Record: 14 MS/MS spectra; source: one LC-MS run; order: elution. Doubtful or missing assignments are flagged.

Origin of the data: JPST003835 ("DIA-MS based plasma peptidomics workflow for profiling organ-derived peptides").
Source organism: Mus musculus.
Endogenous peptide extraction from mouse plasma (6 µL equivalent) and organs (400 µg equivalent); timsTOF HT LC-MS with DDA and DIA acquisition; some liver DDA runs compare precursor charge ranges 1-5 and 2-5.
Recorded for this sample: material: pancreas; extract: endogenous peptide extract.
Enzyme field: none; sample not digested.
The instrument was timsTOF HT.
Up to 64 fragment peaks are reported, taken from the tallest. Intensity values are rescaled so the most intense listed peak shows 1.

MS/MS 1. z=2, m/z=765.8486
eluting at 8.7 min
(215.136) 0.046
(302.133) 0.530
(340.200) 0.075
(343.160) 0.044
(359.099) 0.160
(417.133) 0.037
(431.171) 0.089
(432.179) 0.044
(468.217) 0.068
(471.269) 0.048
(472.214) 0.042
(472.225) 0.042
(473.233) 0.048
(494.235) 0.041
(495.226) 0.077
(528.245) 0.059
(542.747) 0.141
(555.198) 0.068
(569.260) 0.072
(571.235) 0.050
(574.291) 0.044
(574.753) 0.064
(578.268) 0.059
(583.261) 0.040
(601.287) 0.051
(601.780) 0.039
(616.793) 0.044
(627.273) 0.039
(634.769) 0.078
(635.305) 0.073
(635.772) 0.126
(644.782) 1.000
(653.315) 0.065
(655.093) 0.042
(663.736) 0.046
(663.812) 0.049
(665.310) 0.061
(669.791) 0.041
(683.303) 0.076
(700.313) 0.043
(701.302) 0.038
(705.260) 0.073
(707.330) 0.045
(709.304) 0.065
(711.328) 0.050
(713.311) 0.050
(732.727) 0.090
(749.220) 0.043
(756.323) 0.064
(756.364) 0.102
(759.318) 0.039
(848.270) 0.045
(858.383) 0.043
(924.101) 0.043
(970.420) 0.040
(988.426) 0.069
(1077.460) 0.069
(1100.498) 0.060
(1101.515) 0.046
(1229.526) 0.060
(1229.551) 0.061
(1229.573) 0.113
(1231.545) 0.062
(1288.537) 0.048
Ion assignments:
302.133: y3
431.171: y4
1288.537: y12
644.782: y12++
709.304: y13++
1100.498: b10
1229.551: b11
663.812: b12++
571.235: y6-H2O
635.772: y12-H2O++
215.136: a2
700.313: int PDKEET
Peptide: LEPDKEETGTEPAD
Assignment confidence: 90%
Alternative assignments: none
Monoisotopic mass: 1529.6733 Da
Mass error: +6.1 ppm
Protein match: Hypoxia up-regulated protein 1 (Hyou1, Q9JKR6)

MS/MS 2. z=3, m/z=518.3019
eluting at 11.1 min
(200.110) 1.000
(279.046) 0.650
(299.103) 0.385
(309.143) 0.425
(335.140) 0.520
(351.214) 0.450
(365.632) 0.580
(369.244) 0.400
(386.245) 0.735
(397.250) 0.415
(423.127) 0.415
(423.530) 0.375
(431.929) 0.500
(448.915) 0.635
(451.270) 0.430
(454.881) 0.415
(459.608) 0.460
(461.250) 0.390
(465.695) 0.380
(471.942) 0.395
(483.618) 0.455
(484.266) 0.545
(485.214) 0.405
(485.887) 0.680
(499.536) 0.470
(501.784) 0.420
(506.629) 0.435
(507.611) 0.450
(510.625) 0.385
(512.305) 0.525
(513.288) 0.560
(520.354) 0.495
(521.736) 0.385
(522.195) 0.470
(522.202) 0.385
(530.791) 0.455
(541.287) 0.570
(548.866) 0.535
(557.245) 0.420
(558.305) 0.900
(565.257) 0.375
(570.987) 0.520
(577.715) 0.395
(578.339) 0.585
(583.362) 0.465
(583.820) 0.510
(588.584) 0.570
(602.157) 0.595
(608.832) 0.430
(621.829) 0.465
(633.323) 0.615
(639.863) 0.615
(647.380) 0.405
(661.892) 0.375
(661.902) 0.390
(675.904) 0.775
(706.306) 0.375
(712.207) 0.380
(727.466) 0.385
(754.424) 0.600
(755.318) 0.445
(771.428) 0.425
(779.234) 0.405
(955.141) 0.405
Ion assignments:
754.424: y7
558.305: b5
583.362: b10++
675.904: b12++
512.305: prec-H2O+++
Peptide: RQSSVKLLRPQGPS
Assignment confidence: 90%
Alternative assignments: none
Monoisotopic mass: 1551.8845 Da
Mass error: -0.4 ppm
Protein match: Intermembrane lipid transfer protein VPS13C (Vps13c, Q8BX70)

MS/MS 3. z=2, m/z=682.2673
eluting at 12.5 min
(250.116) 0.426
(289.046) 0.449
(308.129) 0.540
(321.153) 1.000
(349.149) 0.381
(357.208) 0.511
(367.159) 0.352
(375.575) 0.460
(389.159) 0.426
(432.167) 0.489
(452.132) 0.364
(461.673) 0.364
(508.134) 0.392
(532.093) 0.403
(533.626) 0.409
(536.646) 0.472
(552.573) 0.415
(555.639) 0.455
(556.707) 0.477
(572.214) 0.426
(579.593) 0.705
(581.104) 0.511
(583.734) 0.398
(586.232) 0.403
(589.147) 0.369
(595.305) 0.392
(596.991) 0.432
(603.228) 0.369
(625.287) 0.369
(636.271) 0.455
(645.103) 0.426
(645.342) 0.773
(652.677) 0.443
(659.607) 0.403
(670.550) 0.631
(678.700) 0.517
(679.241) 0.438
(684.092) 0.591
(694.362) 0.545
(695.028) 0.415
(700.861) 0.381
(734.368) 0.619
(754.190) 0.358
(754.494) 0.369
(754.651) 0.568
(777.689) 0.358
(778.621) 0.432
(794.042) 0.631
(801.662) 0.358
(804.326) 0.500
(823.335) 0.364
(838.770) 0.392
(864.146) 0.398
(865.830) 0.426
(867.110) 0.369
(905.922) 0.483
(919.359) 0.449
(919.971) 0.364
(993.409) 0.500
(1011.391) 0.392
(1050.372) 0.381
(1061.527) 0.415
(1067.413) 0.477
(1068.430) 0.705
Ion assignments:
349.149: b4
1067.413: b12
804.326: b9-H2O
321.153: a4
Peptide: GAGYSGQNSMGGYD
Assignment confidence: 60%
Alternative assignments: another sequence or form (40%)

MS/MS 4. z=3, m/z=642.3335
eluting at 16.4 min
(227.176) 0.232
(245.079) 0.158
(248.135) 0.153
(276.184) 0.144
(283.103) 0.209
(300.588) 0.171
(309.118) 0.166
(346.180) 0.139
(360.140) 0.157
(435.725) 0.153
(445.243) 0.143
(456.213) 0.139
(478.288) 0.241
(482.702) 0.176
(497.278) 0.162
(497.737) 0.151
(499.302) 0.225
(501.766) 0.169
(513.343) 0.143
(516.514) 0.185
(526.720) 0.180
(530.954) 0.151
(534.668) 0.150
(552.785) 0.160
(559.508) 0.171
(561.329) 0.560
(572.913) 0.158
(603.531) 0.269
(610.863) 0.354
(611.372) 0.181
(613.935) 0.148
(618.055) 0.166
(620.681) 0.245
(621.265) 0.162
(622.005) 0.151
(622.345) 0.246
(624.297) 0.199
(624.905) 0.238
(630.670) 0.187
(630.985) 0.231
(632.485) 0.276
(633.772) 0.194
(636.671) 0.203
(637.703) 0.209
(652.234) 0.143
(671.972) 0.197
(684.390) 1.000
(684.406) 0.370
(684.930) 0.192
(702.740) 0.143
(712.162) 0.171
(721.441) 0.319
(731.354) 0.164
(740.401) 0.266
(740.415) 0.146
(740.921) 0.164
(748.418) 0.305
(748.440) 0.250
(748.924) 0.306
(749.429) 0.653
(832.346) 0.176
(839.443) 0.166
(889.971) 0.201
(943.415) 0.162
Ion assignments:
248.135: y4++
721.441: y6
561.329: y10++
610.863: y11++
684.390: y12++
748.418: y13++
889.971: y16-NH3++
283.103: b3-H2O
839.443: b15-H2O++
748.924: y13++ isotope
Peptide: EGNEQFVNSAKIIKHPN
Assignment confidence: 90%
Alternative assignments: none
Monoisotopic mass: 1923.9803 Da
Mass error: -0.8 ppm

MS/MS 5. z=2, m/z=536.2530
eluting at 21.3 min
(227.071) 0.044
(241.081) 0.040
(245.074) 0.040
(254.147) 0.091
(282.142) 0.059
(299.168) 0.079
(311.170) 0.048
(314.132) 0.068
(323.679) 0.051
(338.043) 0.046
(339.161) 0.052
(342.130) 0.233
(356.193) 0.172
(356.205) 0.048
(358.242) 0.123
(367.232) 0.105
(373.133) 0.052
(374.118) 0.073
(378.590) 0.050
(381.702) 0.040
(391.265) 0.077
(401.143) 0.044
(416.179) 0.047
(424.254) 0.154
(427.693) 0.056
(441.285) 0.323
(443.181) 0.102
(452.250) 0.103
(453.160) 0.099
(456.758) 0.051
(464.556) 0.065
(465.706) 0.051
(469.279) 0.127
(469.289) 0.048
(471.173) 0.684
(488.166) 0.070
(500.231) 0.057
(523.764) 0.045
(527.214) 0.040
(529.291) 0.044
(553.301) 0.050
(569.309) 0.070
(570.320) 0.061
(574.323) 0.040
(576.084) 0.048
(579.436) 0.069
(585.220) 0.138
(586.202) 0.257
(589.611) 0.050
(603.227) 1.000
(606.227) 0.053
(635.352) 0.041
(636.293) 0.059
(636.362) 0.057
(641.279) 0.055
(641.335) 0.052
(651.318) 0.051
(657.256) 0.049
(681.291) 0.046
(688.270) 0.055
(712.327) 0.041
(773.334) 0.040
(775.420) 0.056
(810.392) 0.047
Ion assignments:
603.227: y5
773.334: y7
299.168: b3
356.193: b4
469.279: b5
810.392: b8
245.074: y2-NH3
373.133: y3-H2O
374.118: y3-NH3
488.166: y4-H2O
585.220: y5-H2O
586.202: y5-NH3
282.142: b3-NH3
339.161: b4-NH3
452.250: b5-NH3
441.285: a5
342.130: int PDE
471.173: int PDEE
Peptide: GQLGLPDEEN
Assignment confidence: 90%
Alternative assignments: none
Monoisotopic mass: 1070.4880 Da
Mass error: +3.2 ppm
Protein match: Secretogranin-2 (Scg2, Q03517)

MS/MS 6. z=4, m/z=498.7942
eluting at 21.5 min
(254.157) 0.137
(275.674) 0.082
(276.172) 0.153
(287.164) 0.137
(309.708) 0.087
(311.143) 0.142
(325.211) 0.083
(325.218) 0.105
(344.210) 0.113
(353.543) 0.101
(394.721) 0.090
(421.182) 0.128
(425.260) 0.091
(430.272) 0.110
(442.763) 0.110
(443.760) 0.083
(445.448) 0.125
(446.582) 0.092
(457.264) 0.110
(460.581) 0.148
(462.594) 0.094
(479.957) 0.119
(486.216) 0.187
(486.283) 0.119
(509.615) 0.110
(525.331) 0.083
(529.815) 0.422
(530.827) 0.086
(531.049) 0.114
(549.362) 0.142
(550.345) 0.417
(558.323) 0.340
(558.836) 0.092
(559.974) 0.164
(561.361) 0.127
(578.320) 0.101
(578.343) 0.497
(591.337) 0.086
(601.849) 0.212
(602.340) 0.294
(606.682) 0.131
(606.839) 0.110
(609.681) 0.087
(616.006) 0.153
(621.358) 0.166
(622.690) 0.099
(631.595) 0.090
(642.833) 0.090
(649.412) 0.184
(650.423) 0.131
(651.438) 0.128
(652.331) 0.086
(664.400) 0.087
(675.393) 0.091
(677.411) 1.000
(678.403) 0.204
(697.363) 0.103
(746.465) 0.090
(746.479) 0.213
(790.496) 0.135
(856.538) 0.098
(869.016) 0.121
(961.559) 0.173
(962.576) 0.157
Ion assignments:
561.361: y5
746.479: y7
961.559: y10
529.815: y11++
353.543: y11+++
558.323: y12++
601.849: y13++
578.343: b6
677.411: b7
790.496: b8
856.538: y9-H2O
550.345: a6
649.412: a7
Peptide: AGPRPVVLSGPSGAGKSTLLK
Assignment confidence: 90%
Alternative assignments: none
Monoisotopic mass: 1991.1528 Da
Mass error: -2.5 ppm
Protein match: Guanylate kinase (Guk1, Q64520)

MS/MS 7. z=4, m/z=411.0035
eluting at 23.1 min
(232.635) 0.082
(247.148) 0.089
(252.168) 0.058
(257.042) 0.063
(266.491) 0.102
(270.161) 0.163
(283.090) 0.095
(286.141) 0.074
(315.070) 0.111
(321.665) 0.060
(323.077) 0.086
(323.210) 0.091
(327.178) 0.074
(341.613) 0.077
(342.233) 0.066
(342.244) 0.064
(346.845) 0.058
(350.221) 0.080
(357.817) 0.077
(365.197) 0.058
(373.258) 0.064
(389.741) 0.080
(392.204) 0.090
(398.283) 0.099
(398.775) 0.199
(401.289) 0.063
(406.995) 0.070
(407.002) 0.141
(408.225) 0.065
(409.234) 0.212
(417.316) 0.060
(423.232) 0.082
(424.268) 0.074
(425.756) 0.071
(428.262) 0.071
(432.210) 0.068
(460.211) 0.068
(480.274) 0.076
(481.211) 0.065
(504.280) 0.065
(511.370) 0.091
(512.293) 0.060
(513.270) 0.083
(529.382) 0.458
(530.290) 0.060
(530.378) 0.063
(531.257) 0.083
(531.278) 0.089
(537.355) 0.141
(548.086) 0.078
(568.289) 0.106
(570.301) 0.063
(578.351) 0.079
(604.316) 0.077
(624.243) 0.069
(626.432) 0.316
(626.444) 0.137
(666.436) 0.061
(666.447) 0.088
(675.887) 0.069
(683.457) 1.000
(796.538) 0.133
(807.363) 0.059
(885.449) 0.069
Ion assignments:
529.382: y4
626.432: y5
683.457: y6
342.233: y6++
796.538: y7
398.775: y7++
423.232: b7++
409.234: b11+++
511.370: y4-H2O
666.436: y6-NH3
321.665: b5-NH3++
424.268: int GPIR
432.210: int KTDS
531.257: int WKTD
Peptide: KWKTDSVIGPIRLK
Assignment confidence: 90%
Alternative assignments: none
Monoisotopic mass: 1639.9774 Da
Mass error: +4.6 ppm
Protein match: CUB and zona pellucida-like domain-containing protein 1 (Cuzd1, P70412)

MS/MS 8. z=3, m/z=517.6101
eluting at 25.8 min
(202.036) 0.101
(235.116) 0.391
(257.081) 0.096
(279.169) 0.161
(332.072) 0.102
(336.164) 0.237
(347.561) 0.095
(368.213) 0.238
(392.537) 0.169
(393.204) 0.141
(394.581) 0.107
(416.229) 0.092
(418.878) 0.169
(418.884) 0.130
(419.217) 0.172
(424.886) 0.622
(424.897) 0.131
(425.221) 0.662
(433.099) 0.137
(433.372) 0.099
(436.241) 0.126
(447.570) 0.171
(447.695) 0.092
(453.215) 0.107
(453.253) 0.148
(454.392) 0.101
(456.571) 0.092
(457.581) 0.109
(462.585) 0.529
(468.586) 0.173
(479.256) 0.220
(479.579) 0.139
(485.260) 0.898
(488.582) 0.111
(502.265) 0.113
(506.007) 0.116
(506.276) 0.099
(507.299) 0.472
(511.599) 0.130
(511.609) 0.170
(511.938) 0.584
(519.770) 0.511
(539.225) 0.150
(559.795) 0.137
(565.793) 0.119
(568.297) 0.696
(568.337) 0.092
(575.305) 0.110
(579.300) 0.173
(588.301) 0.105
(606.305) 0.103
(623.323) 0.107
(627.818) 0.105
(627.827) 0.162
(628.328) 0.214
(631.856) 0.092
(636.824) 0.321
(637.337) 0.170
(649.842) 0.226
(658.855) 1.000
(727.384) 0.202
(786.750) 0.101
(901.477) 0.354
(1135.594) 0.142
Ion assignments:
279.169: y2
416.229: y3
507.299: y9++
658.855: y12++
727.384: y13++
485.260: y13+++
235.116: b2
336.164: b3
1135.594: b11
568.297: b11++
636.824: b12++
649.842: y12-H2O++
453.215: b9-H2O++
627.818: b12-H2O++
511.599: prec-H2O+++
511.938: prec-NH3+++
Peptide: PHTSDGRTAIVHLF
Assignment confidence: 90%
Alternative assignments: none
Monoisotopic mass: 1549.8001 Da
Mass error: +5.4 ppm

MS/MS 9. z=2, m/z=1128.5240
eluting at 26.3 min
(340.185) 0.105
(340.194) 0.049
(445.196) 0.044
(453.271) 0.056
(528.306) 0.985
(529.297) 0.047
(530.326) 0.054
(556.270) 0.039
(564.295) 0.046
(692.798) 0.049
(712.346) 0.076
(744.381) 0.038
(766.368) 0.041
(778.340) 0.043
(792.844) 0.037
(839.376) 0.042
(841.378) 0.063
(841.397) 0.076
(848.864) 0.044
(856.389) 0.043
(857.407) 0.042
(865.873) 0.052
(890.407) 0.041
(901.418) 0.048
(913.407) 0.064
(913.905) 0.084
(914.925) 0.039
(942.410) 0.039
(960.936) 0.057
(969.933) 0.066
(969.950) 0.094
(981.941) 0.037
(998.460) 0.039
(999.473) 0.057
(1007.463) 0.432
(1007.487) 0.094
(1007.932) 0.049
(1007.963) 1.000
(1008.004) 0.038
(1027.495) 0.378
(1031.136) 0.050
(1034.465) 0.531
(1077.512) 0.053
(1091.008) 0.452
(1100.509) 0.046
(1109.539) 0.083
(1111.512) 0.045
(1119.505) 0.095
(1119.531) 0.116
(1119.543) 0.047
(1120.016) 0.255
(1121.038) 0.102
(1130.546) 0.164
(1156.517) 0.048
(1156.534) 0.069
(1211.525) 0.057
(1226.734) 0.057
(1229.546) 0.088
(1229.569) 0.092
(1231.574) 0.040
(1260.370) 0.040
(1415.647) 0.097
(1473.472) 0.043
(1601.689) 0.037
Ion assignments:
528.306: y5
744.381: y7
1027.495: y10
1156.534: y11
1415.647: y14
901.418: y17++
1007.463: y19++
340.185: b3
712.346: b6
841.397: b7
999.473: b9
1100.509: b10
1229.546: b11
913.407: b17++
969.950: b18++
1034.465: b19++
1091.008: b20++
998.460: y19-H2O++
1211.525: b11-H2O
960.936: b18-H2O++
1119.531: prec-H2O++
1120.016: prec-NH3++
453.271: int PLEL
913.905: b17++ isotope
1007.963: y19++ isotope
Peptide: LEPDKEETGTEPADSEPLELG
Assignment confidence: 99%
Alternative assignments: none
Monoisotopic mass: 2255.0329 Da
Mass error: +0.3 ppm
Protein match: Hypoxia up-regulated protein 1 (Hyou1, Q9JKR6)

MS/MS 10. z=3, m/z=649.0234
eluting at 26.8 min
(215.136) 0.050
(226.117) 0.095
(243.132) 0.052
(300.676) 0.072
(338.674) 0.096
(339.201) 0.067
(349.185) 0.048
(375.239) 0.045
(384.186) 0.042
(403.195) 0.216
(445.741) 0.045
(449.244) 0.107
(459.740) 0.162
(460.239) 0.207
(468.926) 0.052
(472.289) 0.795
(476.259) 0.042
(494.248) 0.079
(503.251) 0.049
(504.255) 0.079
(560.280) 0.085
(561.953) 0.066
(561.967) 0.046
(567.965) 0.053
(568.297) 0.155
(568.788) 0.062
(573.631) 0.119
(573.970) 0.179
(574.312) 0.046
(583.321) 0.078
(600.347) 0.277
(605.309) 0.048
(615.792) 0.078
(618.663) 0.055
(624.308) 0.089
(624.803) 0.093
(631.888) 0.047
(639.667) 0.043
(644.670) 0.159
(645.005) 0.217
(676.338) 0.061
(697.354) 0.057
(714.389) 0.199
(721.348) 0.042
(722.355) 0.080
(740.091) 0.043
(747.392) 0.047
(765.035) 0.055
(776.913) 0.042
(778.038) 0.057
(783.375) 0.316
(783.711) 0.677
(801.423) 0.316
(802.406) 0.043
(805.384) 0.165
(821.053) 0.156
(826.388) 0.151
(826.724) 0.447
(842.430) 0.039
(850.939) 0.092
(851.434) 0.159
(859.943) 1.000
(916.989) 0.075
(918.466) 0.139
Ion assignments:
375.239: y3
472.289: y4
600.347: y5
300.676: y5++
714.389: y6
801.423: y7
747.392: y13++
859.943: y15++
573.631: y15+++
583.321: y5-NH3
697.354: y6-NH3
349.185: y6-NH3++
449.244: y8-NH3++
802.406: y14-H2O++
850.939: y15-H2O++
851.434: y15-NH3++
776.913: b14-H2O++
339.201: int LPQ
476.259: int PQIH
605.309: int PQIHE
676.338: int PQIHEA
573.970: y15+++ isotope
Peptide: LLPQIHEAEISNQPLSR
Assignment confidence: 90%
Alternative assignments: none
Monoisotopic mass: 1944.0429 Da
Mass error: +2.8 ppm
Protein match: CUB and zona pellucida-like domain-containing protein 1 (Cuzd1, P70412)

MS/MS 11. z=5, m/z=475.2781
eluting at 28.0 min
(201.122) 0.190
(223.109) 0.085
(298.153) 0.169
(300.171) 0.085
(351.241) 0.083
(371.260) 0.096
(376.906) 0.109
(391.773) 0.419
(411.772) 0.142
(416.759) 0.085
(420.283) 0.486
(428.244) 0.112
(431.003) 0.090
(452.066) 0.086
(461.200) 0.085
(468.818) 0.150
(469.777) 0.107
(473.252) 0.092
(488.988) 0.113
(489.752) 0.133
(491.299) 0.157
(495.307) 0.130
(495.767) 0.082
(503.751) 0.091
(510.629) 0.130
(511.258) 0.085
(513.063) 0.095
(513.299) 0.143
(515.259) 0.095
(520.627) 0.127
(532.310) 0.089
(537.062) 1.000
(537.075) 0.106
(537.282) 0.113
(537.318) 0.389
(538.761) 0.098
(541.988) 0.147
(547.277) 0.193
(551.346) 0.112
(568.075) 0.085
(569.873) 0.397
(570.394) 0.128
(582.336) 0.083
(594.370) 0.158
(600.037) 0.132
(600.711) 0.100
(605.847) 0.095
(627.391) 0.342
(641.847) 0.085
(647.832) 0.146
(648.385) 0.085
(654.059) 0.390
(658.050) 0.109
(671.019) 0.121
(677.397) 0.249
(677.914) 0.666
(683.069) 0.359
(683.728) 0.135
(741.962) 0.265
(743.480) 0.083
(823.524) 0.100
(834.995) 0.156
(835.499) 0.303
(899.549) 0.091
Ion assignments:
391.773: y6++
420.283: y7++
351.241: y9+++
569.873: y10++
627.391: y11++
677.914: y12++
741.962: y13++
834.995: y14++
654.059: y16+++
683.069: y17+++
411.772: y7-NH3++
201.122: a2
835.499: y14++ isotope
Peptide: DIPSYKWKTDSVIGPIRLKR
Assignment confidence: 99%
Alternative assignments: none
Monoisotopic mass: 2371.3376 Da
Mass error: +7.0 ppm
Protein match: CUB and zona pellucida-like domain-containing protein 1 (Cuzd1, P70412)

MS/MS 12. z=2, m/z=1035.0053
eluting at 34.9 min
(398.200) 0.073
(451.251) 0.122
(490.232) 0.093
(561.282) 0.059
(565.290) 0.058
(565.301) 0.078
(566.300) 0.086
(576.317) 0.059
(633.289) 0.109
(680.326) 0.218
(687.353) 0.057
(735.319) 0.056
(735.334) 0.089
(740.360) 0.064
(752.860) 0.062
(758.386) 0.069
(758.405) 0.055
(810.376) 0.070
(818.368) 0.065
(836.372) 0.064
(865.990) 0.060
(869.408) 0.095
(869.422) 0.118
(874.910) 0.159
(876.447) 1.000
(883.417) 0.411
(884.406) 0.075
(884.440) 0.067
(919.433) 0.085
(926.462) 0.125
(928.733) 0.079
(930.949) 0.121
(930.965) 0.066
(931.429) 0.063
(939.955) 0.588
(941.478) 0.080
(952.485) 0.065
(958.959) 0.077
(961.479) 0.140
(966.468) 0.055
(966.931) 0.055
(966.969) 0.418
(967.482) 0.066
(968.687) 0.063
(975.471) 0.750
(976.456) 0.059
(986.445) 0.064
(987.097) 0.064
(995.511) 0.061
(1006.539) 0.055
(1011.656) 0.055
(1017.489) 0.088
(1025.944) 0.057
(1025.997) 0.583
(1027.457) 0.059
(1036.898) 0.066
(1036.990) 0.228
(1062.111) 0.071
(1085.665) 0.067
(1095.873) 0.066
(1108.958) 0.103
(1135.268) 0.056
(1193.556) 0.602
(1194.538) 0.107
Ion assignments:
451.251: y4
565.301: y6
680.326: y7
876.447: y9
633.289: b6
1193.556: b12
752.860: b15++
883.417: b18++
939.955: b19++
975.471: b20++
874.910: b18-NH3++
930.949: b19-H2O++
931.429: b19-NH3++
966.468: b20-H2O++
966.969: b20-NH3++
1025.997: prec-H2O++
Peptide: SNRSGMTTGSTLPVDGGFLAT
Assignment confidence: 90%
Alternative assignments: none
Monoisotopic mass: 2067.9895 Da
Mass error: +3.2 ppm
Protein match: L-xylulose reductase (Dcxr, Q91X52)

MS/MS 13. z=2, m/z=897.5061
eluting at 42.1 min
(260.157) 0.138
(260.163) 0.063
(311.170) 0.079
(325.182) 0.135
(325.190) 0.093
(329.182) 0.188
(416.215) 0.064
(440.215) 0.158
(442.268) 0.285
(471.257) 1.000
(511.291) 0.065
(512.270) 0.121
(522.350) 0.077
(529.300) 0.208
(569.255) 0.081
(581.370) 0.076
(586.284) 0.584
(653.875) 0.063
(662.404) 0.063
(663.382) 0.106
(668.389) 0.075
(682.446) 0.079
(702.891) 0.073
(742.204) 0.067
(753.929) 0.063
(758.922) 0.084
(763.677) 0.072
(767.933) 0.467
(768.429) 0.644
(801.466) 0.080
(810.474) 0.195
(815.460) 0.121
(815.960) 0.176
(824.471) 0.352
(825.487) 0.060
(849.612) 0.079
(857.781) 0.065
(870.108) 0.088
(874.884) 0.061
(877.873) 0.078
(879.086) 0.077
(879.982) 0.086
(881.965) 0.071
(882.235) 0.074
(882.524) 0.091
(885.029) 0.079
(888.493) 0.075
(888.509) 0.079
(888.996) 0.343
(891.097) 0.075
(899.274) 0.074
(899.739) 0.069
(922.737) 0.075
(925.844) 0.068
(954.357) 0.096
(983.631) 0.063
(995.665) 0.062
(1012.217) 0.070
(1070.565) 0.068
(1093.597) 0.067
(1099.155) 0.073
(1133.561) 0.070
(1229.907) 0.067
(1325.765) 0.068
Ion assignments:
260.163: y2
471.257: y4
586.284: y5
329.182: b3
442.268: b4
529.300: b5
767.933: b14++
824.471: b15++
569.255: y5-NH3
311.170: b3-H2O
511.291: b5-H2O
512.270: b5-NH3
653.875: b12-NH3++
758.922: b14-H2O++
815.460: b15-H2O++
815.960: b15-NH3++
888.493: prec-H2O++
888.996: prec-NH3++
325.190: int PNI
440.215: int DPNI
581.370: int PLKLE
768.429: b14++ isotope
Peptide: QSLLSPLKLEVDPNIQ
Assignment confidence: 90%
Alternative assignments: none
Monoisotopic mass: 1792.9935 Da
Mass error: +2.3 ppm
Protein match: Keratin, type II cytoskeletal 8 (Krt8, P11679)

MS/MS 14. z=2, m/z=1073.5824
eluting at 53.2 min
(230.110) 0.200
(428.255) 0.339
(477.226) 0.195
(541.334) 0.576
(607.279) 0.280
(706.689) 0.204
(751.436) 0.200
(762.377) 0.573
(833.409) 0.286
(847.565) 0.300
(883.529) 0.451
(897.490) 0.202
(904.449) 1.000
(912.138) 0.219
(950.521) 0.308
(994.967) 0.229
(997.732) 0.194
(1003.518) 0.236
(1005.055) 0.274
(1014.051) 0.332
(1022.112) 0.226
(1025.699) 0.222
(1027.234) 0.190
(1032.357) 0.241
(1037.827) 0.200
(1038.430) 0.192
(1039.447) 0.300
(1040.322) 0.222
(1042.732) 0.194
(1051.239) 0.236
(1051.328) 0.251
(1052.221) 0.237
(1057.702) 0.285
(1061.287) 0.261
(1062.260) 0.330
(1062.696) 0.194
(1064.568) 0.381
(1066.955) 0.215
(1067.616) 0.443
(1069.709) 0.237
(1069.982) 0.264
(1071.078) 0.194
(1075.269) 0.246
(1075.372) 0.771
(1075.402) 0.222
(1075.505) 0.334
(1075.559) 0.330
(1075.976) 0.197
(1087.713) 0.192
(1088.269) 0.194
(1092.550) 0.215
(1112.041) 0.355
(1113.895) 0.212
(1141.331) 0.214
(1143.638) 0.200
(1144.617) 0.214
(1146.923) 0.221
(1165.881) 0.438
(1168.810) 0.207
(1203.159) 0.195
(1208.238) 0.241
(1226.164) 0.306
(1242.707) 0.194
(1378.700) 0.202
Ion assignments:
477.226: y4
762.377: y6
833.409: y7
904.449: y8
1003.518: y9
428.255: b5
541.334: b6
1143.638: b11
1242.707: b12
1014.051: b19++
230.110: y2-H2O
751.436: b8-H2O
1005.055: b19-H2O++
1064.568: prec-H2O++
Peptide: GVVTAIDLLNFVAAREQTQT
Assignment confidence: 90%
Alternative assignments: none
Monoisotopic mass: 2145.1430 Da
Mass error: +3.4 ppm
Protein match: Cystathionine beta-synthase (Cbs, Q91WT9)